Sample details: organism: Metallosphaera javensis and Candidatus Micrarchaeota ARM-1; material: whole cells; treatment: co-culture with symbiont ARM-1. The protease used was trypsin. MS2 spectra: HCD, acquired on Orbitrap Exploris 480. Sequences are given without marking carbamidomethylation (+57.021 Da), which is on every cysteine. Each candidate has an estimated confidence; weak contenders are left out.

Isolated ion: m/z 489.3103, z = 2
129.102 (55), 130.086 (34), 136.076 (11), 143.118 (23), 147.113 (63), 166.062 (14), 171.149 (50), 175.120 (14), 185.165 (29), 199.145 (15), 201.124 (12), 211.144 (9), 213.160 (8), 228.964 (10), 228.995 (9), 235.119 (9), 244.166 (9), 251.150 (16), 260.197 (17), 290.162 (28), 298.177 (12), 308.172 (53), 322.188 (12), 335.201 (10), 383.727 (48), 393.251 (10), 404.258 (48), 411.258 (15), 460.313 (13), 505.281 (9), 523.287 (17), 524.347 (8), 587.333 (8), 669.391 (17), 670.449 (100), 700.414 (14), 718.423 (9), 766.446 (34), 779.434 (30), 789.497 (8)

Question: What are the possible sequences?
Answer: AVHPISLLK
Confidence in the match: 0.99
Close rivals: -

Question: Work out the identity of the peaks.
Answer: y1 at 147.113, y2 at 260.197, y4 at 460.313, y6 at 670.449, y7^2 at 404.258, b3 at 308.172, b7 at 718.423, y1-H2O at 129.102, y1-NH3 at 130.086, y7-H2O at 789.497, b3-H2O at 290.162, b6-H2O at 587.333, b7-H2O at 700.414, a2 at 143.118, internal-IS at 201.124, internal-PI at 211.144, internal-HP at 235.119, internal-PIS at 298.177, internal-PISL at 411.258, internal-PISLL at 524.347

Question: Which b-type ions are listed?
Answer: b3 and b7.

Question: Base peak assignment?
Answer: For m/z 670.449, the assignment is y6: the last 6 residues (PISLLK), charge 1+.

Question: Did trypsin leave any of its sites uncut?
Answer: Count: 0.

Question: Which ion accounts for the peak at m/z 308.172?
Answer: The peak at m/z 308.172 is b3: the first 3 residues (AVH), charge 1+.